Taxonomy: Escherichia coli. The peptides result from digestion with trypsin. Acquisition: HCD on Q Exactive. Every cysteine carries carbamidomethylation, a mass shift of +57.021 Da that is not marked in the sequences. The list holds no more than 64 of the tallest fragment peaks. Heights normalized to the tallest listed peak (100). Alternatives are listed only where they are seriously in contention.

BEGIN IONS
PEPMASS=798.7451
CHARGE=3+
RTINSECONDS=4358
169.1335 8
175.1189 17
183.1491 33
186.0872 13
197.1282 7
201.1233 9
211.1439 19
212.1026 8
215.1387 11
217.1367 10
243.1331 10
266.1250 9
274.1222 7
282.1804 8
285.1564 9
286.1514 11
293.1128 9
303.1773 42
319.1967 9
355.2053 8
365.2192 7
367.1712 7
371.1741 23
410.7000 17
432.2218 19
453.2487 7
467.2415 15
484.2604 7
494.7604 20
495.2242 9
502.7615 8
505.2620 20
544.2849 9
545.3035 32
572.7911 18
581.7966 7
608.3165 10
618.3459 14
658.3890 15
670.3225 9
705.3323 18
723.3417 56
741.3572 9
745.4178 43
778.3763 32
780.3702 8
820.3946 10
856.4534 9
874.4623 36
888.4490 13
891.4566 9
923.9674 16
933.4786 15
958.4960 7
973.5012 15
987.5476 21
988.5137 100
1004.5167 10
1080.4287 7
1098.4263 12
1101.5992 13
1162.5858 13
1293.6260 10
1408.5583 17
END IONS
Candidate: AGHTGALDPLATGMLPICLGEATK (confidence 0.99)
Modified residues: only the fixed ones; Elemental formula: C103H172N28O33S2; Theoretical neutral mass: 2393.2083 Da; Explained intensity: 54%; Bonds covered: 15 of 23; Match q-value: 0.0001; From protein: tRNA pseudouridine synthase B (truB, P60342); Position in protein: 41-64; Organism: Escherichia coli; Precursor neutral mass: 2393.213 Da; Order taken from the database: A1-H3, G5-L7, T12-G13, G20-E21, A22-K24
Fragment annotation:
- 319.1967: y3
- 505.2620: y5
- 618.3459: y6
- 778.3763: y7
- 891.4566: y8
- 988.5137: y9
- 494.7604: y9(2+)
- 1101.5992: y10
- 266.1250: b3
- 367.1712: b4
- 608.3165: b7
- 723.3417: b8
- 820.3946: b9
- 410.7000: b9(2+)
- 933.4786: b10
- 467.2415: b10(2+)
- 1004.5167: b11
- 502.7615: b11(2+)
- 1162.5858: b13
- 581.7966: b13(2+)
- 1293.6260: b14
- 705.3323: b8-18
- 544.2849: b12-18(2+)
- 572.7911: b13-18(2+)
- 183.1491: int(PL-28)
- 211.1439: int(PL)
- 274.1222: int(IC)
- 282.1804: int(PLA)
- 371.1741: int(PIC)
- 484.2604: int(LPIC)
- 670.3225: int(PICLGE)